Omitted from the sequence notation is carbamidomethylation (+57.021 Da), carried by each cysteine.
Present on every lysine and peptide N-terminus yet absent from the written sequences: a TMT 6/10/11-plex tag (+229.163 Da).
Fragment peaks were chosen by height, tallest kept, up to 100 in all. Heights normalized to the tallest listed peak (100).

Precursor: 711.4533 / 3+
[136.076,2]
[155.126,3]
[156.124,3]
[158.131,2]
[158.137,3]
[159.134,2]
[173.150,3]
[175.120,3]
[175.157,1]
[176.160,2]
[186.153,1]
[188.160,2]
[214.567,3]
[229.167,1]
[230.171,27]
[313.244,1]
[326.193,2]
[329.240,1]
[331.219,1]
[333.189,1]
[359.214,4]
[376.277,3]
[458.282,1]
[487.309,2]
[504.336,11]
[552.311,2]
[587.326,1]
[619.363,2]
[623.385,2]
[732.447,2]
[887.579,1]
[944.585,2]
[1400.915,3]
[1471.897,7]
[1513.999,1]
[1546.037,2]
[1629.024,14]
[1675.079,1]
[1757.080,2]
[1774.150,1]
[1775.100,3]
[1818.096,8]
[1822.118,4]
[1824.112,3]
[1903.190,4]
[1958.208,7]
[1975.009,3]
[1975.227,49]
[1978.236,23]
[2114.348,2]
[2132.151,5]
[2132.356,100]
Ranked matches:
1) EVEKVKLDQK, 0.99
Mods: only the fixed ones
Chemical formula: C85[13C]16H174N18[15N]4O26
Mass error: -0.3 ppm
Intensity explained: 54%
Taxon: Homo sapiens
Residues whose order the peaks leave open: V5-K6
Ions assigned:
prec 2132.36
tag ion 230.17
b_8 1629.02
y_2 504.34
b_1 359.21
y_1 376.28
b_6 1400.92
b_4 944.59
y_4 732.45
y_3 619.36
y_7 1546.04
y_2-NH3 487.31
b_9 1757.08
y_9(2+) 887.58
y_9 1774.15
a_1 331.22
b_3 587.33
y_8 1675.08
b_7 1514.00
b_2 458.28

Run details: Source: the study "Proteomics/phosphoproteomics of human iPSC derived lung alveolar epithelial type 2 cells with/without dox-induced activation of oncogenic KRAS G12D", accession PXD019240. Organism: Homo sapiens. Tryptic digestion, TMT 10-plex labelling of eight samples, pooling, basic reversed-phase HPLC into 12 fractions; each fraction analysed directly for proteome and after phosphopeptide enrichment; HCD on Q Exactive HF-X; MaxQuant/Andromeda peak lists. Conditions of this sample: strain: iPSC line with NKX2-1 GFP and SFTPC tdTomato reporters; material: iPSC-derived alveolar epithelial type 2 cells; genotype: doxycycline-inducible KRAS G12D in AAVS1; extract: whole proteome; tmt mix: doxycycline vs vehicle. The digestion used trypsin. MS used: Q Exactive HF-X. Peaks come from MaxQuant's processed lists, in which most multiply charged fragments are given as 1+.